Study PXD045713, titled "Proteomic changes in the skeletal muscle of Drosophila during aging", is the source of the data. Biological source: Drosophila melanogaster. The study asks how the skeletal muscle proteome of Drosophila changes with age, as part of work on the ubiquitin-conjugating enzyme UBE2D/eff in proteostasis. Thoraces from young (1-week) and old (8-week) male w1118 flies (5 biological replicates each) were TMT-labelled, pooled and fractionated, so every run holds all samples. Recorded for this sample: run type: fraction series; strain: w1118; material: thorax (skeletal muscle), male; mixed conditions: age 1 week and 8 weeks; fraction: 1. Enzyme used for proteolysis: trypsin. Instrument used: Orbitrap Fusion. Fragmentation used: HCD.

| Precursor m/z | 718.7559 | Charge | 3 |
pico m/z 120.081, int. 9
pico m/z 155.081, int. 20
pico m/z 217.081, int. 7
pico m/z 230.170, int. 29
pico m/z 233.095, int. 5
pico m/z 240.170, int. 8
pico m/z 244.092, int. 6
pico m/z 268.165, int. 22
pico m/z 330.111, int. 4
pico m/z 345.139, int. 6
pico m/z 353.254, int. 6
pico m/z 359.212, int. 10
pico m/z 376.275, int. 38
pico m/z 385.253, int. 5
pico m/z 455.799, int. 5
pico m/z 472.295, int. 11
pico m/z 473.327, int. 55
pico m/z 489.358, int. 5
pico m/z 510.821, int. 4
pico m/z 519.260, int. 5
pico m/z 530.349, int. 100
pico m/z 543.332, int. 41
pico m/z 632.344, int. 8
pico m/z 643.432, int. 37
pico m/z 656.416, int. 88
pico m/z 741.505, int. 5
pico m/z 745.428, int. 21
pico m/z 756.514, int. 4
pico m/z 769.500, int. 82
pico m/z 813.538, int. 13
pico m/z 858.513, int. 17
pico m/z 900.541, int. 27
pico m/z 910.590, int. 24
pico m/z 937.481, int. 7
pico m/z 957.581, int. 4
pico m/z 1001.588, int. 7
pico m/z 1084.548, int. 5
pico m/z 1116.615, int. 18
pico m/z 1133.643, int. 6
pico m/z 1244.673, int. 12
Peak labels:
mz,ion
376.275,y1
473.327,y2
530.349,y3
643.432,y4
756.514,y5
813.538,y6
910.590,y7
455.799,y7²⁺
359.212,b1
472.295,b2
543.332,b3
656.416,b4
769.500,b5
900.541,b6
1001.588,b7
1116.615,b8
1244.673,b9
741.505,a5
155.081,internal PG
217.081,internal TD
233.095,internal MT
244.092,internal DQ
268.165,internal PGL
345.139,internal TDQ
230.170,tag ion
Candidate: [TMT6plex]-ELALIMTDQPGLLGPK[TMT6plex] (firm)
Modifications: a TMT 6/10/11-plex tag on the N-terminus and a TMT 6/10/11-plex tag on K16
Molecular formula: C92[13C]8H170N20[15N]2O27S
Theoretical neutral mass: 2153.2536 Da
Mass error: -3.6 ppm
Backbone bonds with an ion: 15 of 15
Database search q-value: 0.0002
Protein match: Membrane-associated protein Hem (Hem, P55162)
Species: Drosophila melanogaster
Neutral mass: 2153.246 Da